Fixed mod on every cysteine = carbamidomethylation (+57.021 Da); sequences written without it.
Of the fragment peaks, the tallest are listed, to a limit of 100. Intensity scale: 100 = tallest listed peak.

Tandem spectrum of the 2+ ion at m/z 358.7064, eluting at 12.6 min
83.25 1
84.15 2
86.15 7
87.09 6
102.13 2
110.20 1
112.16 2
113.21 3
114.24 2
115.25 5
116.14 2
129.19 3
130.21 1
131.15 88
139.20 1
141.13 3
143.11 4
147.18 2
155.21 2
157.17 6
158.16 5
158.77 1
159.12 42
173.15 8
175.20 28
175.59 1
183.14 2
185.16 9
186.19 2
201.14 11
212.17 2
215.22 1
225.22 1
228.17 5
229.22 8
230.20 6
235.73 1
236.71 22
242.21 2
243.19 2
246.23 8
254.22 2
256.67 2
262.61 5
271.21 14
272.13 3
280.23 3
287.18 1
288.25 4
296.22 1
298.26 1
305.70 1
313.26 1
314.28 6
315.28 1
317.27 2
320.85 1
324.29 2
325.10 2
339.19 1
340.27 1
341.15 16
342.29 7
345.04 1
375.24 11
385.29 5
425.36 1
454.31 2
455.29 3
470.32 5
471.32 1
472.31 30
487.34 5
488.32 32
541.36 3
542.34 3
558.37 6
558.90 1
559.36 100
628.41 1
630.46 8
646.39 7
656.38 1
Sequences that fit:
- SAAGLAAR: 90%
- GTAQLAR: 10%
Elemental formula: C29H53N11O10
Matched intensity: 36%
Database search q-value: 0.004
Specificity: one end was not made by the enzyme
Annotation under the best match:
ion	m/z
y1	175.20
y2	246.23
y5	487.34
y6	558.37
b2	159.12
b3	230.20
b7	542.34
y1-18	157.17
y2-18	228.17
y2-17	229.22
y5-17	470.32
y6-17	541.36
b2-18	141.13
a2	131.15
imm L/I	86.15

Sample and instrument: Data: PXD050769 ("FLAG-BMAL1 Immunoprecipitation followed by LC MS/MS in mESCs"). The sample derives from Mus musculus. Recorded for this sample: strain: embryonic stem cells; material: nuclear extract; genotype: FLAG-BMAL1 expressing; treatment: anti-FLAG immunoprecipitation; extract: anti-FLAG pull-down, on-bead tryptic digest. Cleaved with trypsin. Precursors were fragmented using HCD; instrument: LTQ Orbitrap. Low-resolution MS/MS; allow 0.5 m/z on fragment masses.